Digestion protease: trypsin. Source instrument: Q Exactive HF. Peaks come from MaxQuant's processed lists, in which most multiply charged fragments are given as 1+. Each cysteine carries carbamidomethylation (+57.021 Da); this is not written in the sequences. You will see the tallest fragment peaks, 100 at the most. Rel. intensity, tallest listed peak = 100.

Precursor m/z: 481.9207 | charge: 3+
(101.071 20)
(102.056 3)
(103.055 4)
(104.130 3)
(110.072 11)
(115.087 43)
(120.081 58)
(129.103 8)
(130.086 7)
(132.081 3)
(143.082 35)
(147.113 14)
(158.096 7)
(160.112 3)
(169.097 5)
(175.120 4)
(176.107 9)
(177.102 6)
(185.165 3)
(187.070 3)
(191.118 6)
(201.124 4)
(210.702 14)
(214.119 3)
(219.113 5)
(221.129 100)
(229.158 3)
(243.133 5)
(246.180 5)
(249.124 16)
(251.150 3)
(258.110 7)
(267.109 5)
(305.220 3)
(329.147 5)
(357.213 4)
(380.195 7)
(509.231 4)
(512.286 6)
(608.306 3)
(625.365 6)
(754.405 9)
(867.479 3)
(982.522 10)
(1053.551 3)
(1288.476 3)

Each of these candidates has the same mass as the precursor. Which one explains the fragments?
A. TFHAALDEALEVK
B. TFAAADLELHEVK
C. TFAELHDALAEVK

(B)
Matched b and y ions by option: 3 for A, 9 for B and 3 for C.

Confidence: 99%
Marked peaks: 147.113 [y1 +K], 246.180 [y2 +V], 512.286 [y4 +HE], 625.365 [y5 +L], 754.405 [y6 +E], 867.479 [y7 +L], 982.522 [y8 +D], 1053.551 [y9 +A], 249.124 [b2 +TF], 129.103 [y1-H2O], 130.086 [y1-NH3], 229.158 [y2-NH3], 357.213 [y3-H2O], 221.129 [a2], 115.087 [int AA-CO], 143.082 [int AA], 187.070 [int AD], 191.118 [int FA-CO], 214.119 [int AAA], 219.113 [int FA], 243.133 [int LE], 251.150 [int LH], 267.109 [int HE], 329.147 [int AAAD], 380.195 [int ELH], 509.231 [int ELHE], 102.056 [immonium E], 110.072 [immonium H], 120.081 [immonium F]